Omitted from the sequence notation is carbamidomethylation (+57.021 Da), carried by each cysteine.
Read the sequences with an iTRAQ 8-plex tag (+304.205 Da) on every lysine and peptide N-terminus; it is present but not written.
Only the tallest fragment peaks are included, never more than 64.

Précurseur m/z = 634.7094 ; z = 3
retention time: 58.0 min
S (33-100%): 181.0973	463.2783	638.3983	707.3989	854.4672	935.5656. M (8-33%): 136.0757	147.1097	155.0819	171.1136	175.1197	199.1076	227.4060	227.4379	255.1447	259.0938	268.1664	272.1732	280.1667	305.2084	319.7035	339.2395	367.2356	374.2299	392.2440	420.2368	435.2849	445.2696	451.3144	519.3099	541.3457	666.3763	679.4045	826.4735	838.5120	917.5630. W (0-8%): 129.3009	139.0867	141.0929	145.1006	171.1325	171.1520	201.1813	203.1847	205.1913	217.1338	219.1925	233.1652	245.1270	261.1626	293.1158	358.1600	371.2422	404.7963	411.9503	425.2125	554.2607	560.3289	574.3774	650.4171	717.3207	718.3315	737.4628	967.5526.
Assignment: SAPFFIPTVPGLVPR
Reliability: 99%
PTMs: only the fixed ones
Chemical formula: C85[13C]7H144N21[15N]O21
Intensity explained: 73%
Bonds covered: 13 of 14
Order taken from the database: G11-L12
Fragment matches: int PG = 155.0819 | int GL = 171.1136 | y_1+ = 175.1197 | int PT-H2O = 181.0973 | int PT = 199.1076 | int PF-CO = 217.1338 | int PF = 245.1270 | y_2-NH3+ = 255.1447 | int PGL = 268.1664 | y_2+ = 272.1732 | y_6++ = 319.7035 | int VPGL = 367.2356 | y_3+ = 371.2422 | b_1+ = 392.2440 | a_2+ = 435.2849 | b_2-H2O+ = 445.2696 | b_2+ = 463.2783 | y_5+ = 541.3457 | b_3+ = 560.3289 | y_6+ = 638.3983 | a_4+ = 679.4045 | b_4+ = 707.3989 | y_7+ = 737.4628 | a_5+ = 826.4735 | y_8+ = 838.5120 | b_5+ = 854.4672 | y_9-H2O+ = 917.5630 | y_9+ = 935.5656 | b_6+ = 967.5526

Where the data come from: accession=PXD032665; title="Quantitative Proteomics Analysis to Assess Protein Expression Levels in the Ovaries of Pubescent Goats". Species of origin: Capra hircus. Conditions of this sample: strain: Anhui white goat; material: ovary; itraq mix: prepubertal and pubertal ovaries. Protease: trypsin. Mass spectrometer used: Q Exactive HF.